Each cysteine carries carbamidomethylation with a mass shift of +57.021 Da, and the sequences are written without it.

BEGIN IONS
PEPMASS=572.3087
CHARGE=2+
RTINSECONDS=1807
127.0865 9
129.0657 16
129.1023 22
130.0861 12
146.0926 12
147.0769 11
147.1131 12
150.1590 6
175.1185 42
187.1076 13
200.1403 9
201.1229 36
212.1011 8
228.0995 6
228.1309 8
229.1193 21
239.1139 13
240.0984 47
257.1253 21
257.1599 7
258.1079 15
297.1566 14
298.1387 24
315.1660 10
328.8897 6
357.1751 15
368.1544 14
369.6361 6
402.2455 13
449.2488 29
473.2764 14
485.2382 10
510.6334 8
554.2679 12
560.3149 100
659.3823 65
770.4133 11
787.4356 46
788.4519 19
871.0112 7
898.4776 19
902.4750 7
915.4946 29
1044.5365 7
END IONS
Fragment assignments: 175.1185 -> y1 +R, 402.2455 -> y3 +QV, 473.2764 -> y4 +A, 560.3149 -> y5 +S, 659.3823 -> y6 +V, 787.4356 -> y7 +Q, 915.4946 -> y8 +Q, 1044.5365 -> y9 +E, 229.1193 -> b2 +VE, 357.1751 -> b3 +Q, 485.2382 -> b4 +Q, 257.1599 -> y2-17, 770.4133 -> y7-17, 898.4776 -> y8-17, 449.2488 -> y8-18^2, 201.1229 -> a2, 187.1076 -> int VS, 240.0984 -> int EQ-18, 257.1253 -> int QQ, 258.1079 -> int EQ, 297.1566 -> int QVS-18, 315.1660 -> int QVS
Peptide: VEQQVSAQVR, probability 99%
PTMs: none; Calculated monoisotopic mass: 1142.6044 Da; Error: -1.3 ppm; Share of listed intensity explained: 70%; Bond coverage: 8 of 9; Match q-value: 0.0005; Organism: Cupriavidus metallidurans; Observed mass: 1142.603 Da; Specificity: one end was not made by the enzyme; Order taken from the database: Q8-V9

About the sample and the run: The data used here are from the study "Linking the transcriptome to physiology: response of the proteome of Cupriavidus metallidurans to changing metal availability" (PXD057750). The analysed material came from Cupriavidus metallidurans CH34. Conditions of this sample: medium: Tris-buffered mineral salt medium with sodium gluconate. The protease here was trypsin. The mass spectrometer used was Orbitrap Exploris 480, with HCD as the fragmentation method.